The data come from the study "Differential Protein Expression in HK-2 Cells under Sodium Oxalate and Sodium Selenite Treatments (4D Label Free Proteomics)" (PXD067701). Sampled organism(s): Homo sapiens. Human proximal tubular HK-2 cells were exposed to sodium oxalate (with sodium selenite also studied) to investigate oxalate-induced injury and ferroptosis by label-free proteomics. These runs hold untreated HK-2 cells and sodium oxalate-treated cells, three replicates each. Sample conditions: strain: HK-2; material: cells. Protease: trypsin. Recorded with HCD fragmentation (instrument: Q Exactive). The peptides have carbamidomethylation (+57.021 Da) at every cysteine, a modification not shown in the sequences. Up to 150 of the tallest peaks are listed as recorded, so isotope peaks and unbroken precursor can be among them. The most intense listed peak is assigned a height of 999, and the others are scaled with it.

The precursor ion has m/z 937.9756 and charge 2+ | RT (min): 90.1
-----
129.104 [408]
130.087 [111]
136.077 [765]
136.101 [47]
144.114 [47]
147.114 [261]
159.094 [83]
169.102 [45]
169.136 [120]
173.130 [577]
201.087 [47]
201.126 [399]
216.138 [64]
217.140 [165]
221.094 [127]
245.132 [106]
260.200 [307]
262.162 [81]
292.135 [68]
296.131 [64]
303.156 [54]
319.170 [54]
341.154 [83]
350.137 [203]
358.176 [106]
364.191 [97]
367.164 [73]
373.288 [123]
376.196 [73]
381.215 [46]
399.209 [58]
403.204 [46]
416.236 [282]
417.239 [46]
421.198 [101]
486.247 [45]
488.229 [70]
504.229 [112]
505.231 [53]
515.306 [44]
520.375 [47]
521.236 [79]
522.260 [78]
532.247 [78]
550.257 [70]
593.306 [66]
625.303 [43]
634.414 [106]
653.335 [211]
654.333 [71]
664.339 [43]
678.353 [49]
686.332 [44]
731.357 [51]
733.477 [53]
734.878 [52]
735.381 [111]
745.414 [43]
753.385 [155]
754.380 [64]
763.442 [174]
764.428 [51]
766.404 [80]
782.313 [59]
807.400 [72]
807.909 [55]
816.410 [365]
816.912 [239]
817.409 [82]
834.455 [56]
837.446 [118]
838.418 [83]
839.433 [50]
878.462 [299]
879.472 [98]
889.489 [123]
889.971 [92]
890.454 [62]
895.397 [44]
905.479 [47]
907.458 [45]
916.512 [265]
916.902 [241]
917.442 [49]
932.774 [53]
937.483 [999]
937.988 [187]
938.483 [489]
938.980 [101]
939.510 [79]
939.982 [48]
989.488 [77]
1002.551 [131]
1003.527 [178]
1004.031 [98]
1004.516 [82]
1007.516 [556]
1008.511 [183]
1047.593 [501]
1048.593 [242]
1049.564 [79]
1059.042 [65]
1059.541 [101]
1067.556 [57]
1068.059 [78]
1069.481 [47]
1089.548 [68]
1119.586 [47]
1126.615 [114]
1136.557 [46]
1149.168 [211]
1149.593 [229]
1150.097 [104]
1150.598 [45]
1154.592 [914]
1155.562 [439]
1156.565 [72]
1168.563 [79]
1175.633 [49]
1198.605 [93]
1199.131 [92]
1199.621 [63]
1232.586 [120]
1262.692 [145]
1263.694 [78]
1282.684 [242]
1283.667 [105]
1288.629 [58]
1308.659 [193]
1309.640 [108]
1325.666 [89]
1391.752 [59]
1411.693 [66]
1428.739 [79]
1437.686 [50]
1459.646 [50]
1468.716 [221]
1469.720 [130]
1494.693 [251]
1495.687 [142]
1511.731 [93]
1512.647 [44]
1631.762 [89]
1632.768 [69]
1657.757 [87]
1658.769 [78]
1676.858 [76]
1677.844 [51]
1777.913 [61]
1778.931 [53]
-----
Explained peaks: none
Interpretation: no peptide assigned
Precursor neutral mass: 1873.937 Da